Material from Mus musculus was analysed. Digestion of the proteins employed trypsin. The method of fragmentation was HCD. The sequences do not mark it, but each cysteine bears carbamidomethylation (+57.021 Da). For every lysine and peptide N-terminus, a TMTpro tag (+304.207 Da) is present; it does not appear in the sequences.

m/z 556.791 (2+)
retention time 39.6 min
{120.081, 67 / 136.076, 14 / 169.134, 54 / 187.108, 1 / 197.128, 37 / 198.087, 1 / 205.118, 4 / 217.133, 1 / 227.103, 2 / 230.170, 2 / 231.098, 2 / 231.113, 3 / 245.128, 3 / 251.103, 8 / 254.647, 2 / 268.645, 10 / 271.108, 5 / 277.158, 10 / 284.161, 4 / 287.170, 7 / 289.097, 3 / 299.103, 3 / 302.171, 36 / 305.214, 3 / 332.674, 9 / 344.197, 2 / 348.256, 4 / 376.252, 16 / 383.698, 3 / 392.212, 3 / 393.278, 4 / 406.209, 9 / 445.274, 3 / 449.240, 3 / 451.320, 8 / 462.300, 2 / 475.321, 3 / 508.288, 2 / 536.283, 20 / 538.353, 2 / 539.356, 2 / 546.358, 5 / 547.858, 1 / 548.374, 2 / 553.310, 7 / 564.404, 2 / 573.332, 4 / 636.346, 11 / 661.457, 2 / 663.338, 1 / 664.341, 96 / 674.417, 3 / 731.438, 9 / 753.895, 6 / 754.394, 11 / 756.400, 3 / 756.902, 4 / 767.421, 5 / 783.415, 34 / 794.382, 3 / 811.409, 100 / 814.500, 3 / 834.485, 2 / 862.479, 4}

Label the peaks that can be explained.
* 205.118 = y2
* 302.171 = y3
* 449.240 = y4
* 376.252 = b1
* 536.283 = b2
* 664.341 = b3
* 811.409 = b4
* 187.108 = y2-H2O
* 284.161 = y3-H2O
* 794.382 = b4-NH3
* 348.256 = a1
* 508.288 = a2
* 636.346 = a3
* 783.415 = a4
* 169.134 = int. PV-CO
* 197.128 = int. PV
* 217.133 = int. FP-CO
* 245.128 = int. FP
* 289.097 = int. CQ
* 344.197 = int. FPV
* 120.081 = imm. F
* 305.214 = cleaved tag

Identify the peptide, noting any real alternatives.
1. ACQFPVS, 0.98